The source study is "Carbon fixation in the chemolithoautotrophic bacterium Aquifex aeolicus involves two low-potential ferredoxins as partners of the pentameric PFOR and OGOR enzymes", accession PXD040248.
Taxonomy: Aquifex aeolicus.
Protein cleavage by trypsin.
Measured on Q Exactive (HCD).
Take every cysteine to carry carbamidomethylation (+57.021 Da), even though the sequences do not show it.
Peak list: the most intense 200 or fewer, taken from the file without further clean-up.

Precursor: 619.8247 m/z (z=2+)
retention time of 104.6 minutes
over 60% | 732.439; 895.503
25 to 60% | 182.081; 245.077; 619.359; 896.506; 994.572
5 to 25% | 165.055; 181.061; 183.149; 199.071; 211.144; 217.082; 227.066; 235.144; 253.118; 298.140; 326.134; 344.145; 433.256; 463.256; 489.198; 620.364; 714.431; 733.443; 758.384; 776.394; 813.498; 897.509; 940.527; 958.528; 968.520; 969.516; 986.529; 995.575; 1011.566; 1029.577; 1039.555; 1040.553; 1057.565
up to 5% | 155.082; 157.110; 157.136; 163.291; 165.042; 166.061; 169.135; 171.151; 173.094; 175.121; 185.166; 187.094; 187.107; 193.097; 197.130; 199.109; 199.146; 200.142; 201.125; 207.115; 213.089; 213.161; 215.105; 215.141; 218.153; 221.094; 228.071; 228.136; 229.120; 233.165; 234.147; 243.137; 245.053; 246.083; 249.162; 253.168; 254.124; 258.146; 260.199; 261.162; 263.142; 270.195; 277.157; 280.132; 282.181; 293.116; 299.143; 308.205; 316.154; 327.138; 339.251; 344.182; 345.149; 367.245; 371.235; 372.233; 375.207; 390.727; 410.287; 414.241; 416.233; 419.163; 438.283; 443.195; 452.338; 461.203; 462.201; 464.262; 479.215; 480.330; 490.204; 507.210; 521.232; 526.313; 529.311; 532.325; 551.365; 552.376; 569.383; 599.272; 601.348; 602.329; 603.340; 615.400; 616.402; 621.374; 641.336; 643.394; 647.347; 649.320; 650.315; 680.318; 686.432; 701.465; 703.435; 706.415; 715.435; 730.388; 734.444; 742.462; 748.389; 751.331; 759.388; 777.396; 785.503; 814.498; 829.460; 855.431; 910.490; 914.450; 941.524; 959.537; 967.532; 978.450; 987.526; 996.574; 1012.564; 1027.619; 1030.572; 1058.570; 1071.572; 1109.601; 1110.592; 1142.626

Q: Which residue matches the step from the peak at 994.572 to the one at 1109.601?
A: The distance between the peaks is 115.029, which fits the residue mass of aspartate (D), 115.027.

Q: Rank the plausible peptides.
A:
* EDVYIRPIAY (99%)

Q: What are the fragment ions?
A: 182.081 = y_1; 253.118 = y_2; 463.256 = y_4; 732.439 = y_6; 895.503 = y_7; 994.572 = y_8; 1109.601 = y_9; 245.077 = b_2; 344.145 = b_3; 507.210 = b_4; 776.394 = b_6; 986.529 = b_8; 1057.565 = b_9; 602.329 = y_5-NH3; 227.066 = b_2-H2O; 326.134 = b_3-H2O; 489.198 = b_4-H2O; 758.384 = b_6-H2O; 855.431 = b_7-H2O; 968.520 = b_8-H2O; 1039.555 = b_9-H2O; 217.082 = a_2; 316.154 = a_3; 479.215 = a_4; 1029.577 = a_9; 183.149 = PI-CO internal; 211.144 = PI internal; 249.162 = YI-CO internal; 270.195 = IR internal; 277.157 = YI internal; 282.181 = PIA internal; 367.245 = IRP internal; 433.256 = YIR internal; 438.283 = RPIA internal; 480.330 = IRPI internal; 532.325 = VYIR internal; 228.071 = b_2-H2O isotope; 246.083 = b_2 isotope; 254.124 = y_2 isotope; 327.138 = b_3-H2O isotope; 345.149 = b_3 isotope; 464.262 = y_4 isotope; 490.204 = b_4-H2O isotope; 733.443 = y_6 isotope; 734.444 = y_6 2nd isotope; 759.388 = b_6-H2O isotope; 777.396 = b_6 isotope; 896.506 = y_7 isotope; 897.509 = y_7 2nd isotope; 969.516 = b_8-H2O isotope; 987.526 = b_8 isotope; 995.575 = y_8 isotope; 996.574 = y_8 2nd isotope; 1030.572 = a_9 isotope; 1040.553 = b_9-H2O isotope; 1058.570 = b_9 isotope

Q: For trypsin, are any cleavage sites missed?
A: Zero.

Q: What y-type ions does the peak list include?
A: y1, y2, y4, y6, y7, y8 and y9.

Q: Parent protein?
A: Probable branched-chain-amino-acid aminotransferase (ilvE, O67733), residues 97 to 106.